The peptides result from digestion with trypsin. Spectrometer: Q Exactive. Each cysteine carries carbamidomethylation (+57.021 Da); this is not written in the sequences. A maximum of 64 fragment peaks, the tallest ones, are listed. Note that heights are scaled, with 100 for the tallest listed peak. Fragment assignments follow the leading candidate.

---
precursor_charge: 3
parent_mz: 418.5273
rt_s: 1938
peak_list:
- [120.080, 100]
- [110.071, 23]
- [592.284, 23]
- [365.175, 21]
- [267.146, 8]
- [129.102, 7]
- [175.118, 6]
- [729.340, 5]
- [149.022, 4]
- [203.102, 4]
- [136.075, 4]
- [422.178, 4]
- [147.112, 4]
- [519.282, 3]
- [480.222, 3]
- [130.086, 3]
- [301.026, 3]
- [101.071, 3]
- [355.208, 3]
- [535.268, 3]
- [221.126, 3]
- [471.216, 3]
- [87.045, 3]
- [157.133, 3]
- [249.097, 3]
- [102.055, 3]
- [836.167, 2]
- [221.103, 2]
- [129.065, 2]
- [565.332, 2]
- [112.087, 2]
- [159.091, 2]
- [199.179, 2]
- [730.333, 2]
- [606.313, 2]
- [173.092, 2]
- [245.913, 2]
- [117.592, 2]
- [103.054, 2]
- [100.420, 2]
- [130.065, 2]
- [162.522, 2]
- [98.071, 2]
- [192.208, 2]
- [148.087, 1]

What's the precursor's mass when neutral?
Neutral mass: 1252.560 Da; formula: (m/z − 1.00728) × 3.

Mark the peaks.
102.055 → imm E
110.071 → imm H
112.087 → imm R-NH3
120.080 → imm F
175.118 → y1
267.146 → a2
365.175 → y6^2
422.178 → y3
471.216 → y8-H2O^2
480.222 → y8^2
535.268 → y4
592.284 → y5
729.340 → y6

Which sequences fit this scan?
* FFTEHGICSR	very strong